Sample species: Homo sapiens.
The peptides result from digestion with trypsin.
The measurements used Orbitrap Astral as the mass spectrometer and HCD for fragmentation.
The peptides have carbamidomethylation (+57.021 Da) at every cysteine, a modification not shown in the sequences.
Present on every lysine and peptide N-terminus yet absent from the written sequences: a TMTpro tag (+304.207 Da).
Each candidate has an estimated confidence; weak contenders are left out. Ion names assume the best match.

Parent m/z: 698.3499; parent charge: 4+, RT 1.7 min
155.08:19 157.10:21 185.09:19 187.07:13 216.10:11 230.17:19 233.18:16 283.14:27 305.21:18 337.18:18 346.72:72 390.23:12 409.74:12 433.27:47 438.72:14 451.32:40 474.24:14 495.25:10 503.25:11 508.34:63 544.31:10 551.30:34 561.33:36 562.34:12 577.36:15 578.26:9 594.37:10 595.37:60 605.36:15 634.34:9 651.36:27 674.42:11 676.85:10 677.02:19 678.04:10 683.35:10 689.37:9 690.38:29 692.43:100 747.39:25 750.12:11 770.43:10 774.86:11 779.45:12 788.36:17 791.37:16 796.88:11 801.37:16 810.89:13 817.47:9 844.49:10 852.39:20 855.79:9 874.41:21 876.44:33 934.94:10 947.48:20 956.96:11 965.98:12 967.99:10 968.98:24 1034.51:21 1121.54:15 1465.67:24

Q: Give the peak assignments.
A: internal SP-CO 157.10, internal SP 185.09, internal EG 187.07, internal SQ 216.10, cleaved tag 305.21, y4^2 346.72, y5^2 390.23, b1 433.27, y1 451.32, y2 508.34, b2-NH3 544.31, b2 561.33, y3-H2O 577.36, y3 595.37, y4-H2O 674.42, b3 690.38, y4 692.43, b4 747.39, y5 779.45, b5 876.44, b6 947.48, b7 1034.51, b8 1121.54

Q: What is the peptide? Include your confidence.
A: QQEGEASSQDM[Oxidation]TAQVTSPSGK
Assignment confidence: probable, 90%

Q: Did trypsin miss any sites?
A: No.

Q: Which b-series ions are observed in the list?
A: b1, b2, b3, b4, b5, b6, b7 and b8.

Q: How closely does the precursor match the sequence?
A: The expected m/z is 698.3481, making the error +2.5 ppm.